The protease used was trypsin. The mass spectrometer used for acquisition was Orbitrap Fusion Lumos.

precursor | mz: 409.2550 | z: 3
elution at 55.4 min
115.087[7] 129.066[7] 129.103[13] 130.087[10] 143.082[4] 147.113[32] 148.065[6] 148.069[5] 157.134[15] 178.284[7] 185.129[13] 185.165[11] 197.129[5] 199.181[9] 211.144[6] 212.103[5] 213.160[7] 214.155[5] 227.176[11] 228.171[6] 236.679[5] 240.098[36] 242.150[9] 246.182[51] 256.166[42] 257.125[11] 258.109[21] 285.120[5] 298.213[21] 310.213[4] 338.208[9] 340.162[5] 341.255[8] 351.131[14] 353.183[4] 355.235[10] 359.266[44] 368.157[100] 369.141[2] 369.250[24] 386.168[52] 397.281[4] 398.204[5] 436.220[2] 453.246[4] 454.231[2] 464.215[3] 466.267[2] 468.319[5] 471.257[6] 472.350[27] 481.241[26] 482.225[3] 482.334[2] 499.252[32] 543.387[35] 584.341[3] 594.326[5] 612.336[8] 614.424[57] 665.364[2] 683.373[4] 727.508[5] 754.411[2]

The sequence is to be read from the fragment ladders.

Precursor m/z 409.2550 at 3+ works out to 1224.743 Da neutral mass.

Beginning at water plus a proton (19.018), read the y ions from the C-terminus:
y1 147.113: +128.095 = K
y2 246.182: +99.069 = V
y3 359.266: +113.084 = L/I
y4 472.350: +113.084 = L/I
y5 543.387: +71.037 = A
y6 614.424: +71.037 = A
y7 727.508: +113.084 = L/I
Remainder from the last y ion to MH+: 498.24 = a stretch that the mass alone does not identify

b fragments, read from the N-terminus, starting with one proton (1.007):
b2 258.109: +257.102 = a gap consistent with A + W, or C(+57.02) + P, or E + Q
b3 386.168: +128.059 = Q
b4 499.252: +113.084 = L/I
b5 612.336: +113.084 = L/I
b6 683.373: +71.037 = A
b7 754.411: +71.038 = A

These steps get as far as [257.102]QLLAALLVK, leaving the gaps open. L stands for leucine or isoleucine, which have the same mass.

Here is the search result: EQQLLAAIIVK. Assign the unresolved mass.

- EQ: calculated 257.101, observed 257.102
The peptide's calculated mass is 1224.744 Da.

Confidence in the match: very strong
Labelled peaks: 147.113 y(1); 246.182 y(2); 359.266 y(3); 472.350 y(4); 236.679 y(4)(2+); 543.387 y(5); 614.424 y(6); 727.508 y(7); 258.109 b(2); 386.168 b(3); 499.252 b(4); 612.336 b(5); 683.373 b(6); 754.411 b(7); 129.103 y(1)-H2O; 130.087 y(1)-NH3; 228.171 y(2)-H2O; 341.255 y(3)-H2O; 240.098 b(2)-H2O; 368.157 b(3)-H2O; 369.141 b(3)-NH3; 481.241 b(4)-H2O; 482.225 b(4)-NH3; 594.326 b(5)-H2O; 665.364 b(6)-H2O; 471.257 a(4); 584.341 a(5); 115.087 int(AA-CO); 143.082 int(AA); 157.134 int(LA-CO); 185.129 int(LA); 185.165 int(IV-CO); 199.181 int(LL-CO); 213.160 int(IV); 214.155 int(QL-CO); 227.176 int(LL); 242.150 int(QL); 256.166 int(LAA); 257.125 int(QQ); 298.213 int(LLA); 355.235 int(QLL); 369.250 int(LLAA); 397.281 int(AIIV)